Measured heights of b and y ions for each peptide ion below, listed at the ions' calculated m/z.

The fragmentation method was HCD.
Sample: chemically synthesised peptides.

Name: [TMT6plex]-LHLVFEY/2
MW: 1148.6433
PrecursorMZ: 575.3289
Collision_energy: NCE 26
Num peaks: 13
182.081 7 y1
311.124 7 y2
343.254 3 b1
346.736 56 b4(2+)
420.271 43 b5(2+)
458.192 15 y3
480.313 24 b2
484.792 100 b6(2+)
557.261 1 y4
593.397 45 b3
692.466 91 b4
839.534 30 b5
968.577 9 b6

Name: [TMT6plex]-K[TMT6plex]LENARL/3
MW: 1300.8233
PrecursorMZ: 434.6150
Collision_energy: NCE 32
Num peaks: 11
132.102 15 y1
288.203 3 y2
294.218 26 b1(2+)
350.760 24 b2(2+)
359.240 3 y3
415.281 90 b3(2+)
472.302 100 b4(2+)
473.283 26 y4
507.821 96 b5(2+)
602.326 22 y5
715.410 24 y6

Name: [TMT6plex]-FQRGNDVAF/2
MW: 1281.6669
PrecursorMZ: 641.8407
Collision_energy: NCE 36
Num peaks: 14
166.086 11 y1
237.123 5 y2
359.714 1 b4(2+)
377.239 6 b1
416.735 3 b5(2+)
474.248 100 b6(2+)
505.297 8 b2
523.783 11 b7(2+)
559.301 6 b8(2+)
778.384 1 y7
906.443 3 y8
947.490 12 b6
1046.558 2 b7
1117.595 1 b8

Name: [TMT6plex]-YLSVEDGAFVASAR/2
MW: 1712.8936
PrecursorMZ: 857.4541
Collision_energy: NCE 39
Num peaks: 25
175.119 49 y1
246.156 9 y2
333.188 9 y3
393.234 100 b1
404.225 11 y4
503.294 7 y5
506.318 40 b2
593.350 34 b3
650.362 4 y6
692.418 17 b4
721.399 3 y7
778.421 96 y8
821.461 11 b5
893.448 14 y9
936.488 20 b6
993.509 12 b7
1022.490 11 y10
1064.546 25 b8
1121.559 7 y11
1208.591 19 y12
1211.615 11 b9
1310.683 3 b10
1321.675 16 y13
1381.720 1 b11
1539.789 3 b13

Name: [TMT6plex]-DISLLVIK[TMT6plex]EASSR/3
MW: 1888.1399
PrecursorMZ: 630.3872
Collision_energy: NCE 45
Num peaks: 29
175.119 79 y1
262.151 11 y2
345.197 100 b1
349.183 10 y3
420.220 46 y4
453.764 4 y6(2+)
458.281 30 b2
510.306 4 y7(2+)
545.313 87 b3
549.263 17 y5
559.840 7 y8(2+)
616.382 6 y9(2+)
658.397 91 b4
670.950 8 b8(2+)
672.924 3 y10(2+)
716.440 13 y11(2+)
735.471 8 b9(2+)
770.989 3 b10(2+)
771.481 78 b5
772.982 9 y12(2+)
858.021 6 b12(2+)
870.550 36 b6
906.521 14 y6
983.634 10 b7
1019.605 19 y7
1118.673 20 y8
1231.757 14 y9
1344.841 4 y10
1431.873 7 y11

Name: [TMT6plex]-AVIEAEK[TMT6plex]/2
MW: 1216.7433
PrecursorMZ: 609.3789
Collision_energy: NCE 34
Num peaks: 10
301.207 90 b1
376.276 99 y1
400.276 100 b2
505.318 32 y2
513.360 65 b3
576.355 87 y3
642.402 36 b4
705.398 59 y4
818.482 96 y5
917.551 81 y6

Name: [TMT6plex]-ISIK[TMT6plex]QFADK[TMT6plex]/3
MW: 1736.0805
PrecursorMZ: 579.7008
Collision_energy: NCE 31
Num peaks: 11
343.254 20 b1
376.276 80 y1
450.818 20 b4(2+)
514.847 40 b5(2+)
562.340 40 y3
588.381 40 b6(2+)
597.866 20 y6(2+)
623.900 20 b7(2+)
681.413 100 b8(2+)
697.924 80 y8(2+)
709.408 20 y4

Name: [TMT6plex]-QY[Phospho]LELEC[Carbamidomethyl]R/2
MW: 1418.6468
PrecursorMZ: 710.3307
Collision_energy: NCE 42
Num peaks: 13
175.119 61 y1
335.150 100 y2
358.229 50 b1
464.192 14 y3
577.276 29 y4
601.258 40 b2
706.319 7 y5
714.343 30 b3
819.403 11 y6
843.385 58 b4
956.469 11 b5
1062.433 6 y7
1085.512 7 b6

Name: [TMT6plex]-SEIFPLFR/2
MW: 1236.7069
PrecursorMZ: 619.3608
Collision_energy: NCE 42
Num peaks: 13
175.119 70 y1
317.202 14 b1
322.187 11 y2
435.271 3 y3
446.245 69 b2
532.324 25 y4
559.329 90 b3
679.393 15 y5
706.397 100 b4
792.477 18 y6
803.450 11 b5
916.534 12 b6
921.519 9 y7

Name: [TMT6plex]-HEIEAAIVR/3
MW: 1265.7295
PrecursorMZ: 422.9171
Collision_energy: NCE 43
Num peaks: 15
175.119 46 y1
184.118 19 b1(2+)
248.639 15 b2(2+)
274.187 18 y2
305.182 3 b3(2+)
367.229 100 b1
369.703 3 b4(2+)
387.271 12 y3
458.309 14 y4
496.272 53 b2
497.282 12 b7(2+)
529.346 18 y5
609.356 4 b3
658.388 9 y6
738.398 2 b4